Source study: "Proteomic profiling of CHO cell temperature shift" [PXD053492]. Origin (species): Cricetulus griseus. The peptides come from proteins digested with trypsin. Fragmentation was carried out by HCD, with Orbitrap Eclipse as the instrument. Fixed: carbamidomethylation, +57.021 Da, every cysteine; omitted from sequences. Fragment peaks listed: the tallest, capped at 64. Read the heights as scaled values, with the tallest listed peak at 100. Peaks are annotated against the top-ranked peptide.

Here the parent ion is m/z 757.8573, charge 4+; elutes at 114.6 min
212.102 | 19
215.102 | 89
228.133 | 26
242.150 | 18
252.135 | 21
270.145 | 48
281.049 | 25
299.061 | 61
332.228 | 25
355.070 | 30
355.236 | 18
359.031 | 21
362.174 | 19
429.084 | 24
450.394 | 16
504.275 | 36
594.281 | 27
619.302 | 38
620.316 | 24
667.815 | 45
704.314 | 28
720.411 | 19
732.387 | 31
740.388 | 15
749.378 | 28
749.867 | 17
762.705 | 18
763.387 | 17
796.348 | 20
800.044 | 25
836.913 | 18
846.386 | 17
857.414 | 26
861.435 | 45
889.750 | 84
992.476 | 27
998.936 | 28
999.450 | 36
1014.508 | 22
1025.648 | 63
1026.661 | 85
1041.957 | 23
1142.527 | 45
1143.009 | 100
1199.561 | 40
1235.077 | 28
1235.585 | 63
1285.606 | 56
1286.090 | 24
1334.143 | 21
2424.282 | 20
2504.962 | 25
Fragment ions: no ion series assigned
Assignment: no reliable match
Neutral mass: 3027.400 Da